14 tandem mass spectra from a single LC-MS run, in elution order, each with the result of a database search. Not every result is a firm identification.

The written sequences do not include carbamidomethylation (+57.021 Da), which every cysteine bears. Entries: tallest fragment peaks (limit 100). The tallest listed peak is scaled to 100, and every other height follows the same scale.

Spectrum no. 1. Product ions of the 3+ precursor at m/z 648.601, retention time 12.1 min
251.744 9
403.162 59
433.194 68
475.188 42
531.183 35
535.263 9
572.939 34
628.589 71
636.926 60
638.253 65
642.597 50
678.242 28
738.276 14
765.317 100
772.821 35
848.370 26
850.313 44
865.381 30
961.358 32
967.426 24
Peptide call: FDHYDNQGTTDDTTGQ(+0.98)K - fair; FDHYDN(+0.98)QGTTDDTTGQK - speculative
Neutral mass: 1942.781 Da
Fragment ions (best match): 535.26 = y5, 765.32 = y7, 967.43 = y9, 772.82 = y14^2, 678.24 = b5, 848.37 = y8-H2O, 642.60 = p-H2O^3

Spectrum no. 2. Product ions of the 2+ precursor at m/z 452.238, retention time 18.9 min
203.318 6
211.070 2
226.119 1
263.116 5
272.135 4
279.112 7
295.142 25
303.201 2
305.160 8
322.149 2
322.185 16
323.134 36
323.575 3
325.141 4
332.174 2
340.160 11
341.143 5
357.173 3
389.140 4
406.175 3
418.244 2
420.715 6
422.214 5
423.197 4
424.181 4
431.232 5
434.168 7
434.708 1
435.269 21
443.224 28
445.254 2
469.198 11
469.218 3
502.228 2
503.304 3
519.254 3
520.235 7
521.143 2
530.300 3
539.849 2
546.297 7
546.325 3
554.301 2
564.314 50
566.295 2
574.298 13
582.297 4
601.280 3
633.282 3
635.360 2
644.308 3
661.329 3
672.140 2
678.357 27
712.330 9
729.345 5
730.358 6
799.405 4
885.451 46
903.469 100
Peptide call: D(-18.01)KNELFR - good
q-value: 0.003; Neutral mass: 902.461 Da; Residues the ladder does not order: D1-K2
Fragment ions: 322.19 = y2, 435.27 = y3, 564.31 = y4, 678.36 = y5, 226.12 = b2, 340.16 = b3, 469.20 = b4, 582.30 = b5, 729.35 = b6, 305.16 = y2-NH3, 418.24 = y3-NH3, 546.30 = y4-H2O, 661.33 = y5-NH3, 322.15 = b3-H2O, 323.13 = b3-NH3, 712.33 = b6-NH3, 443.22 = p-H2O^2, 903.47 = p, 357.17 = int(NEL)

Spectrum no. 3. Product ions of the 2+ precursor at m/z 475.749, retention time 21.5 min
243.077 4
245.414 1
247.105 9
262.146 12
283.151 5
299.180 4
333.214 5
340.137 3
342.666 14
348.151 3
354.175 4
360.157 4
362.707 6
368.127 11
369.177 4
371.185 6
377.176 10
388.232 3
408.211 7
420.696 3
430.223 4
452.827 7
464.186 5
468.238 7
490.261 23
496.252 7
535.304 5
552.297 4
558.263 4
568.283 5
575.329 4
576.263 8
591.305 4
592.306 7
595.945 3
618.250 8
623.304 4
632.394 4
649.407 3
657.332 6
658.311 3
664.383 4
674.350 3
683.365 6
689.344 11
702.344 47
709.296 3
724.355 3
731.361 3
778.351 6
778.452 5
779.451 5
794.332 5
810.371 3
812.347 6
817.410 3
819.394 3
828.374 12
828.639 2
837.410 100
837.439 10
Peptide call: IYT(-18.01)TIDSR - good
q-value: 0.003; Neutral mass: 949.483 Da; Residues the ladder does not order: S7-R8
Fragment ions: 262.15 = y2, 377.18 = y3, 490.26 = y4, 591.31 = y5, 674.35 = y6, 837.41 = y7, 689.34 = b6, 360.16 = y3-NH3, 657.33 = y6-NH3, 819.39 = y7-H2O, 348.15 = int(YT(-18.01)T)

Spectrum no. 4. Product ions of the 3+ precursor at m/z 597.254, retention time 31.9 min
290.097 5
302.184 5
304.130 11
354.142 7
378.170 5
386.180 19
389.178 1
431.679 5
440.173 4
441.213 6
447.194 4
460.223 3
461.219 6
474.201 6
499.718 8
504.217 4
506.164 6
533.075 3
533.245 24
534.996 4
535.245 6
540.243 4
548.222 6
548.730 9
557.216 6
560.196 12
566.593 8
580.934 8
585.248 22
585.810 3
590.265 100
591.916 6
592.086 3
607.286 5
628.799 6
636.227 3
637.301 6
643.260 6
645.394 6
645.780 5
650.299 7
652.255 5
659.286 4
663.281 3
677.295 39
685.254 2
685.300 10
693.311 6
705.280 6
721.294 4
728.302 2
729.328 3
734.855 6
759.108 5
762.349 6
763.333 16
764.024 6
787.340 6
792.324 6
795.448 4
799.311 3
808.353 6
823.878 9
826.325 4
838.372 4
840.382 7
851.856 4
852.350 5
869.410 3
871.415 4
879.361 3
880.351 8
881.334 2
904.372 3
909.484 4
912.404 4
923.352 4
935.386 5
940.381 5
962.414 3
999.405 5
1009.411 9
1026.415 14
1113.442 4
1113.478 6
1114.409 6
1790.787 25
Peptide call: SSDMKEGGSFSSGFGN(-17.03)GR - fair
Neutral mass: 1788.740 Da
Fragment ions: 386.18 = y4, 533.25 = y5, 590.27 = y6, 677.30 = y7, 499.72 = y10^2, 685.30 = y14^2, 808.35 = y16^2, 851.86 = y17^2, 290.10 = b3, 792.32 = b8, 879.36 = b9, 440.17 = b9^2, 1026.42 = b10, 1113.44 = b11, 557.22 = b11^2, 659.29 = y7-H2O, 447.19 = y9-H2O^2, 548.22 = b11-H2O^2, 799.31 = b17-H2O^2, 852.35 = y17^2+i

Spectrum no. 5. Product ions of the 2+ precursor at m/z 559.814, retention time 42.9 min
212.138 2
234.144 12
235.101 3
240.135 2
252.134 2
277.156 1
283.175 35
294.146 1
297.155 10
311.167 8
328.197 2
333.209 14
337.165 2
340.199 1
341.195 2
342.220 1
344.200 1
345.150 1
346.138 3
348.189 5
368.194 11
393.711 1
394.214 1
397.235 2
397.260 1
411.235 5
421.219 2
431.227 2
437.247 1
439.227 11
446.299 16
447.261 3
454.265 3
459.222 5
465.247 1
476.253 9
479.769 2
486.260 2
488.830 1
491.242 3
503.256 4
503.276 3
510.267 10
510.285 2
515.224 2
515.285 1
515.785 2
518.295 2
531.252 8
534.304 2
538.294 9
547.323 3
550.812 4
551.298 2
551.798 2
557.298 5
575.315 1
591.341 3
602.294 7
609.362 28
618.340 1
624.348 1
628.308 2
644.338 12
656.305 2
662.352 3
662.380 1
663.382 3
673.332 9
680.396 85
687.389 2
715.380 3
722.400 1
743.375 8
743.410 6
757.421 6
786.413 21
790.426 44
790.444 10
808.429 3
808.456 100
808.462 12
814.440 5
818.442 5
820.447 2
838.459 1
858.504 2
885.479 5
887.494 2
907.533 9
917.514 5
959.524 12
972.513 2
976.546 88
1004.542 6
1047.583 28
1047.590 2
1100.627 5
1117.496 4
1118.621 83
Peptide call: AAS(-18.01)VQAYLVSK - good
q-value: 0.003; Neutral mass: 1117.613 Da; Residues the ladder does not order: none
Fragment ions: 234.14 = y2, 333.21 = y3, 446.30 = y4, 609.36 = y5, 680.40 = y6, 808.46 = y7, 907.53 = y8, 454.27 = y8^2, 976.55 = y9, 1047.58 = y10, 311.17 = b4, 439.23 = b5, 510.27 = b6, 673.33 = b7, 786.41 = b8, 885.48 = b9, 972.51 = b10, 591.34 = y5-H2O, 662.38 = y6-H2O, 790.44 = y7-H2O, 959.52 = y9-NH3, 479.77 = y9-H2O^2, 515.29 = y10-H2O^2, 515.79 = y10-NH3^2, 421.22 = b5-H2O, 656.31 = b7-NH3, 283.18 = a4, 411.24 = a5, 550.81 = p-H2O^2, 551.30 = p-NH3^2, 1118.62 = p, 240.14 = int(AS(-18.01)V), 277.16 = int(YL), 297.16 = int(S(-18.01)VQ), 348.19 = int(AYL), 368.19 = int(AS(-18.01)VQ), 447.26 = int(AYLV), 476.25 = int(QAYL), 551.80 = p-NH3^2+i

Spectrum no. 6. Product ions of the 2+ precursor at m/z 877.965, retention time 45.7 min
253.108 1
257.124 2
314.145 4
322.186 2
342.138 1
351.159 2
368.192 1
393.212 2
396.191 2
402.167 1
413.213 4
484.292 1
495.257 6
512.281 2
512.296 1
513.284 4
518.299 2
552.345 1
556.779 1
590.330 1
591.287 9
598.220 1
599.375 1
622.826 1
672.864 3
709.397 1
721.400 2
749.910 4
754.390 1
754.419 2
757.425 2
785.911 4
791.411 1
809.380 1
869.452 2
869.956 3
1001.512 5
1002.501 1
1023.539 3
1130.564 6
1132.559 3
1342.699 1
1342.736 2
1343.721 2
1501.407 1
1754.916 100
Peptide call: NAAGVVIQ(+0.98)PNAKPGDFR - good
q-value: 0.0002; Neutral mass: 1753.915 Da; Residues the ladder does not order: N1-A3, P9-K12, P13-D15, F16-R17
Fragment ions: 322.19 = y2, 591.29 = y5, 1001.51 = y9, 1130.56 = y10, 1342.70 = y12, 749.91 = y14^2, 257.12 = b3, 314.15 = b4, 413.21 = b5, 512.28 = b6, 556.78 = y10-H2O^2, 396.19 = b5-NH3, 495.26 = b6-NH3, 869.45 = p-NH3^2, 1754.92 = p, 869.96 = p-NH3^2+i

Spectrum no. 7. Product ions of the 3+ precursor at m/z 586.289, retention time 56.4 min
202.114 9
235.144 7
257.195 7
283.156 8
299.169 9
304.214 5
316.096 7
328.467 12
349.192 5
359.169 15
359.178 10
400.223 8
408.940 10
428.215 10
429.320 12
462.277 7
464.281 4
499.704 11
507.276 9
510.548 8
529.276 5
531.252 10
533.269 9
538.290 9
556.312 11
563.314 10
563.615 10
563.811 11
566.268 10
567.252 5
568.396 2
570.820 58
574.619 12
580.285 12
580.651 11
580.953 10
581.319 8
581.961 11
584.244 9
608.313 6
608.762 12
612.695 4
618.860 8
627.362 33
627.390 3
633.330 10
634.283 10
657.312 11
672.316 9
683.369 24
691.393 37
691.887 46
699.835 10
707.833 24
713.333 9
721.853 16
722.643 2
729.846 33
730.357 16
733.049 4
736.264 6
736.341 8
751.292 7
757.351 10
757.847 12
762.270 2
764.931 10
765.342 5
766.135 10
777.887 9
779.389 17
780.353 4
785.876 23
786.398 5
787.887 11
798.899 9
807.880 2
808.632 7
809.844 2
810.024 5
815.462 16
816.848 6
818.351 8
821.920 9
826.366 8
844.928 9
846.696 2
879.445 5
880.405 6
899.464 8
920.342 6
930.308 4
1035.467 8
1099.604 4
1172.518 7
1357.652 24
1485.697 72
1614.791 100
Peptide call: not identified
Neutral mass: 1755.845 Da

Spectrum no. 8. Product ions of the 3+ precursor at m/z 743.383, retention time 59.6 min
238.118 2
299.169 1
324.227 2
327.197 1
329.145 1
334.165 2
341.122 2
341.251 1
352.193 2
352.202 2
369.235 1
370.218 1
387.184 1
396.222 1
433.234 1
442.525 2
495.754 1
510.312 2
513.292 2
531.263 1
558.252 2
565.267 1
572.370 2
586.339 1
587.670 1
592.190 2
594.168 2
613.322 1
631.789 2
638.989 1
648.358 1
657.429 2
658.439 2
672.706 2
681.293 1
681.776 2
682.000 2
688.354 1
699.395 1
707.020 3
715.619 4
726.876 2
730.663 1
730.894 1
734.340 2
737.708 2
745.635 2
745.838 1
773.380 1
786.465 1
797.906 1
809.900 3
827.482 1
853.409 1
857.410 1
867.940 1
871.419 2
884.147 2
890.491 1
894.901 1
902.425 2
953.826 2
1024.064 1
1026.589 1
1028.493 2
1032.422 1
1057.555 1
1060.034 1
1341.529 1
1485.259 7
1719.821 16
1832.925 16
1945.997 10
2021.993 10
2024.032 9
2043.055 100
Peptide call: GQPLITGSVLTFEHSENDRK - speculative
Neutral mass: 2227.127 Da
Fragment ions: 631.79 = y10^2, 809.90 = y14^2, 1719.82 = y15, 1832.93 = y16, 1946.00 = y17, 2043.06 = y18, 396.22 = b4, 737.71 = p-NH3^3, 324.23 = int(PLI)

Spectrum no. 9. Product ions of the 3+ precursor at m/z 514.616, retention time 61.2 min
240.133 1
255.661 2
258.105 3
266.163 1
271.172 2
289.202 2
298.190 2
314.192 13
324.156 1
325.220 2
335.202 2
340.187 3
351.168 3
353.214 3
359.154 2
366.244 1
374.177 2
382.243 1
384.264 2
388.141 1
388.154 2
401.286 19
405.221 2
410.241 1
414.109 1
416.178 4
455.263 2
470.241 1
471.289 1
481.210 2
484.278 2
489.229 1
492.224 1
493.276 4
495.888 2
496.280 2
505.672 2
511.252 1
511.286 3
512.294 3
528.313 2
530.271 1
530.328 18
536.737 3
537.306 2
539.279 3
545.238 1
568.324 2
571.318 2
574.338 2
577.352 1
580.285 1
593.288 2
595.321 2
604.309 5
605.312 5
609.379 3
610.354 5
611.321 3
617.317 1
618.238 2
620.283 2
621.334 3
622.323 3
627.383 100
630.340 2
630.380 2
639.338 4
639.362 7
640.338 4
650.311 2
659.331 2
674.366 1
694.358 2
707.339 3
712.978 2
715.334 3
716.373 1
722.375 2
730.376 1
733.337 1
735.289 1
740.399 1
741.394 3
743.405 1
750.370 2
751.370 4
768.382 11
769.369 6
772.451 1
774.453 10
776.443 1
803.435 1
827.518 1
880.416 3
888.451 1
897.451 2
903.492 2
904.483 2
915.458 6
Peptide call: (-18.01)-EKLGTQEFPEILR - tentative
Neutral mass: 1540.826 Da
Fragment ions: 401.29 = y3, 530.33 = y4, 627.38 = y5, 314.19 = y5^2, 774.45 = y6, 903.49 = y7, 595.32 = y10^2, 240.13 = b2, 353.21 = b3, 410.24 = b4, 511.29 = b5, 639.34 = b6, 768.38 = b7, 915.46 = b8, 271.17 = y2-NH3, 384.26 = y3-NH3, 609.38 = y5-H2O, 610.35 = y5-NH3, 335.20 = b3-H2O, 493.28 = b5-H2O, 621.33 = b6-H2O, 622.32 = b6-NH3, 750.37 = b7-H2O, 751.37 = b7-NH3, 897.45 = b8-H2O, 325.22 = a3, 382.24 = a4, 340.19 = int(PEI), 359.15 = int(TQE), 416.18 = int(GTQE)

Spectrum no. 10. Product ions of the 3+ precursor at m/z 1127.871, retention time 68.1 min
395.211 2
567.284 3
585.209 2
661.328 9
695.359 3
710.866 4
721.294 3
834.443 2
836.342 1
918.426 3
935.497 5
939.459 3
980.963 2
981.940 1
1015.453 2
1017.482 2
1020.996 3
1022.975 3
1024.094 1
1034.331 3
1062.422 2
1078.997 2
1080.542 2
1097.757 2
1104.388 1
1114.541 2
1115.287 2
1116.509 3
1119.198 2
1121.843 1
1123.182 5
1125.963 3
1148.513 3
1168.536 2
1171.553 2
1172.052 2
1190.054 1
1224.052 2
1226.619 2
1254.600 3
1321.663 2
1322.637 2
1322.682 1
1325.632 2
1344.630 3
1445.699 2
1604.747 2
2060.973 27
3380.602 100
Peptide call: TGALDHNLIAGYDYAQEQ(+0.98)VPSGGSQLQATGYR - tentative; TGALDHNLIAGYDYAQ(+0.98)EQVPSGGSQLQATGYR - speculative
Neutral mass: 3380.591 Da
Fragment ions (best match): 395.21 = y3, 567.28 = y5, 695.36 = y6, 1080.54 = y10, 1321.66 = y13, 661.33 = y13^2, 710.87 = y14^2, 939.46 = y18^2, 1021.00 = y19^2, 1224.05 = y23^2, 935.50 = b9, 1226.62 = b12, 2060.97 = b19, 1171.55 = b23-NH3^2, 1172.05 = b23-NH3^2+i

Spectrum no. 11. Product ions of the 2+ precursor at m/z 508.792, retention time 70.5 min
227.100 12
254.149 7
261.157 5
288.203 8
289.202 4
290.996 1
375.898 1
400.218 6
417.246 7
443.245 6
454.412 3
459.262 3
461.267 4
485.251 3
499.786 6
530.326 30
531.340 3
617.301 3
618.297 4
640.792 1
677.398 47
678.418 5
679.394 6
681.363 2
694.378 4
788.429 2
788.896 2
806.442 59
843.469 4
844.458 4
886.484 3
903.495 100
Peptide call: LPEFIELR - firm
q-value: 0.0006; Neutral mass: 1015.569 Da; Residues the ladder does not order: L7-R8
Fragment ions: 288.20 = y2, 417.25 = y3, 530.33 = y4, 677.40 = y5, 806.44 = y6, 903.50 = y7, 400.22 = y3-NH3, 788.43 = y6-H2O, 443.25 = y7-H2O^2, 499.79 = p-H2O^2

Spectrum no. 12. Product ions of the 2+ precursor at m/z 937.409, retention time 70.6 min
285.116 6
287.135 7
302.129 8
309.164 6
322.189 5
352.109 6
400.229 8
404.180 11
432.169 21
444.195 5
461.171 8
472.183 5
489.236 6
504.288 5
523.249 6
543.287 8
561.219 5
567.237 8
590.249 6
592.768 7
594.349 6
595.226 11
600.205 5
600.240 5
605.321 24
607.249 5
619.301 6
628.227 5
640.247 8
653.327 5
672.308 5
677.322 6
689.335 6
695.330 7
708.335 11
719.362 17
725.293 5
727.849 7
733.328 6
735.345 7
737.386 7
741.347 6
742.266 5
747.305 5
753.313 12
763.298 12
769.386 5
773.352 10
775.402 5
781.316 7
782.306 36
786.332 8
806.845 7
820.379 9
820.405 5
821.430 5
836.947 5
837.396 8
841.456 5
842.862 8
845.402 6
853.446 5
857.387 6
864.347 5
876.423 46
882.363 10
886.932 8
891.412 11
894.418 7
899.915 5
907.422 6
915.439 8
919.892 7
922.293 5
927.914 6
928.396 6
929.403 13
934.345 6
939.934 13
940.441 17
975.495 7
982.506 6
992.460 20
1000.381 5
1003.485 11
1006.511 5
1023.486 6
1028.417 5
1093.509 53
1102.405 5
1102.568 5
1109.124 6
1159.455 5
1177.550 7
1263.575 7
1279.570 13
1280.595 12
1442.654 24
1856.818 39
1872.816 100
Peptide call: SSQEYWTN(+0.98)GTNPWFR - good
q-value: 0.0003; Neutral mass: 1872.803 Da; Residues the ladder does not order: S1-E4, N8-G9, P12-W13, F14-R15
Fragment ions: 322.19 = y2, 605.32 = y4, 719.36 = y5, 820.41 = y6, 992.46 = y8, 1093.51 = y9, 1279.57 = y10, 1442.65 = y11, 432.17 = b4, 595.23 = b5, 781.32 = b6, 882.36 = b7, 285.12 = b3-H2O, 763.30 = b6-H2O, 864.35 = b7-H2O, 404.18 = a4, 567.24 = a5, 928.40 = p-H2O^2, 607.25 = int(QEYW)

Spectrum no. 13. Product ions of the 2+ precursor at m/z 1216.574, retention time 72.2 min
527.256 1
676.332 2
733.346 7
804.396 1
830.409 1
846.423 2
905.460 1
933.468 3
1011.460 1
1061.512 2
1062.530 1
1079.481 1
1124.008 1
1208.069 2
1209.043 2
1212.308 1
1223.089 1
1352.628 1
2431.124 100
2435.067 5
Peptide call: AILNN(+0.98)NYEFYQGASLGGDTDLR - speculative; AILN(+0.98)NNYEFYQGASLGGDTDLR - speculative; AILNNN(+0.98)YEFYQGASLGGDTDLR - speculative
Neutral mass: 2431.133 Da
Fragment ions (best match): 676.33 = y6, 733.35 = y7, 846.42 = y8, 933.47 = y9, 1061.51 = y11, 1352.63 = y13, 804.40 = b7, 1208.07 = p-NH3^2

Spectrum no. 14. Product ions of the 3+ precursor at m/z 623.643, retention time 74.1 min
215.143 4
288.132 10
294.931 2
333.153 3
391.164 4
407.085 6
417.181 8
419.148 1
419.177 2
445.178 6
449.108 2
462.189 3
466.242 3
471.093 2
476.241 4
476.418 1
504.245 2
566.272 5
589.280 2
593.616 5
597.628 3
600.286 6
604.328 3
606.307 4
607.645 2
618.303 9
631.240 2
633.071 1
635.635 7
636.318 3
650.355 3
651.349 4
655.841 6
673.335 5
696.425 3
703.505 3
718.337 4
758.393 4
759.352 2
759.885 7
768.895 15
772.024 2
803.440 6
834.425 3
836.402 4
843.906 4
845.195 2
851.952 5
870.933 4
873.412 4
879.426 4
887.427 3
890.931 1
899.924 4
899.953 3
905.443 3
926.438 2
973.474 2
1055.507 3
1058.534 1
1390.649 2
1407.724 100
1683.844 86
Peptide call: ANFEPVREEFNELFK - firm
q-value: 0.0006; Neutral mass: 1867.907 Da; Residues the ladder does not order: A1-N2, E8-F10, N11-K15
Fragment ions: 650.36 = y5, 1055.51 = y8, 606.31 = y9^2, 655.84 = y10^2, 1407.72 = y11, 768.90 = y12^2, 1683.84 = y13, 333.15 = b3, 759.89 = y12-H2O^2, 890.93 = y14-NH3^2, 445.18 = b4-NH3, 926.44 = b8-NH3, 391.16 = int(NFE), 504.25 = int(FNEL)

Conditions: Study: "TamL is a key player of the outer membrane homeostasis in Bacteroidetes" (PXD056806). Organism: Flavobacterium johnsoniae. Proteins were cut into peptides with trypsin. The data come from timsTOF Pro.